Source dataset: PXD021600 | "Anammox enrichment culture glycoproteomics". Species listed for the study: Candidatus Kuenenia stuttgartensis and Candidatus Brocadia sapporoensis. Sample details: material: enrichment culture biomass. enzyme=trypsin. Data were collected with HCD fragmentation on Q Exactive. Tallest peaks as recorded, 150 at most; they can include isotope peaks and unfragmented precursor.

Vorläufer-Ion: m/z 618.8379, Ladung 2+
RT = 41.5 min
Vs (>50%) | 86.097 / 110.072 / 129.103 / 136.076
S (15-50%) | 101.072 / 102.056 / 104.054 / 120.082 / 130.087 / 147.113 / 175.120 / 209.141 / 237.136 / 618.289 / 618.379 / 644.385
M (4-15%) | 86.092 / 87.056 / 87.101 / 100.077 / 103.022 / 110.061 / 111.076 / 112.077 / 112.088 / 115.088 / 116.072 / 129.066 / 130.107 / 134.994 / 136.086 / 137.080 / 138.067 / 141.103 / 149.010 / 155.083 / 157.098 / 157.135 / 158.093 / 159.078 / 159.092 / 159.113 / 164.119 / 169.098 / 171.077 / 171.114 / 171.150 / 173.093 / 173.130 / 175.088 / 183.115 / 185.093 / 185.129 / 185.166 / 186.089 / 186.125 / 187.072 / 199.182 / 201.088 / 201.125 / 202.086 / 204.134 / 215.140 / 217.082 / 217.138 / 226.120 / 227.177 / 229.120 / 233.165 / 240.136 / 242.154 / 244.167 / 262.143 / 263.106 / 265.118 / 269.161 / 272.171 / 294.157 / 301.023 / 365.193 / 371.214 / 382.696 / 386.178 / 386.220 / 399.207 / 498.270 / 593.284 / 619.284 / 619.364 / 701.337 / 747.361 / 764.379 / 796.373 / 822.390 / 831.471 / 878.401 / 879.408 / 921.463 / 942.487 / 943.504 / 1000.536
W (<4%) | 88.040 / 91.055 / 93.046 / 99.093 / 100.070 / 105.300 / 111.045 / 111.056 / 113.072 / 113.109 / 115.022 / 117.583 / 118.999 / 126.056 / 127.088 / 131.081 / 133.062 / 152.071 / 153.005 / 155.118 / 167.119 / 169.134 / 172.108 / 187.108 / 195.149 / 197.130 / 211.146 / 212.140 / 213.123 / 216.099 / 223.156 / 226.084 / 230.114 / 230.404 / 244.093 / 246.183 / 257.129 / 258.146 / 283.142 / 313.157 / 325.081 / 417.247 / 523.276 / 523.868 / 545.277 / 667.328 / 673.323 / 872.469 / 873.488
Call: HVGAPMPGMIVK [high]
PTMs: none
Elemental formula: C55H93N15O13S2
Theoretical neutral mass: 1235.6519 Da
Precursor error: +7.6 ppm
Explained intensity: 39%
Bonds covered: 8 of 11
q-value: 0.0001
From protein: Pyruvate carboxylase (pyc, Q1PYJ2)
Protein's organism: Kuenenia stuttgartiensis
Neutral mass: 1235.661 Da
Order taken from the database: H1-V2, P5-M6, P7-G8
Annotated peaks:
* 86.097 = Imm-L/I
* 87.101 = Imm-L/I+i
* 104.054 = Imm-M
* 110.072 = Imm-H
* 111.076 = Imm-H+i
* 129.103 = y1-H2O
* 130.087 = y1-NH3
* 130.107 = y1-H2O+i
* 147.113 = y1
* 209.141 = a2
* 226.120 = internal-GAP
* 237.136 = b2
* 246.183 = y2
* 294.157 = b3
* 365.193 = b4
* 399.207 = internal-PGMI
* 593.284 = b6
* 644.385 = y6
* 747.361 = b8
* 872.469 = y8
* 878.401 = b9
* 879.408 = b9+i
* 943.504 = y9
* 1000.536 = y10